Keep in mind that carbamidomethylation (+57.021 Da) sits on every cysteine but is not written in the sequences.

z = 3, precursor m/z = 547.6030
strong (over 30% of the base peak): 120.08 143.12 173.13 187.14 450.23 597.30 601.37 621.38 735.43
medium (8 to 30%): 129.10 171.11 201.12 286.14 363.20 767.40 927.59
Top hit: GLTMEQVDAVFSSTR
Match confidence: good
Modified residues: none
Formula: C69H113N19O25S
Calculated monoisotopic mass: 1639.7876 Da
Cleavages seen: 5 of 14
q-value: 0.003
Observed mass: 1639.787 Da
Residues whose order the peaks leave open: G1-L2, T3-D8, A9-V10, S13-R15
Peaks accounted for:
120.08  Imm-F
143.12  a2+
171.11  b2+
286.14  int VDA
363.20  y3+
450.23  y4+
597.30  y5+
767.40  y7+

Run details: The enzyme used for digestion was trypsin. The instrument in this experiment was Orbitrap Astral.